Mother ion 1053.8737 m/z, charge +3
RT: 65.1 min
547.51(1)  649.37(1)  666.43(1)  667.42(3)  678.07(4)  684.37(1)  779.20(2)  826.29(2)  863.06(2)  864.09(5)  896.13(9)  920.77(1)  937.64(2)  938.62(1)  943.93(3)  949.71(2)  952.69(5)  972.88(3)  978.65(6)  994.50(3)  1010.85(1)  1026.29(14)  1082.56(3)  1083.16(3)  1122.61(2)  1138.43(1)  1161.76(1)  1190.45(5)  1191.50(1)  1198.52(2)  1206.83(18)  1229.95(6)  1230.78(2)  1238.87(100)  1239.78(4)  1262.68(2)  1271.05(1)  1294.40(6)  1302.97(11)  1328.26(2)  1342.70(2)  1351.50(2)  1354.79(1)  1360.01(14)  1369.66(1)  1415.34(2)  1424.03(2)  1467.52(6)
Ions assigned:
mz,ion
937.64,y8
678.07,y11²⁺
779.20,y13²⁺
896.13,y15²⁺
952.69,y16²⁺
1026.29,y17²⁺
1082.56,y18²⁺
1190.45,y20²⁺
1238.87,y21²⁺
1302.97,y22²⁺
1360.01,y23²⁺
1424.03,y24²⁺
1467.52,y25²⁺
667.42,b6-NH3
938.62,y8 M+1
Leading candidate: LLSQNQPSQIFLSM[+15.9949]SDNFRPVQPLNNR
Confidence: high, 99%
Modified residues: oxidation on M14
Calculated monoisotopic mass: 3158.5931 Da
Explained intensity: 67%
Backbone bonds with an ion: 13 of 26
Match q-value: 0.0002
Neutral mass: 3158.599 Da
Stretches of unproven order: S8-Q9, S13-M14, S15-D16, N17-R19, P20-R27

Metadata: Species in the dataset: Mus musculus and Rattus norvegicus. Sample conditions: material: brain membrane fraction; treatment: affinity purification with anti-NRX1-3; method: Orbitrap Elite, CID top10. The proteins had been digested by trypsin. The experiment used CID for fragmentation. MS2 resolution: low (0.5 m/z tolerance).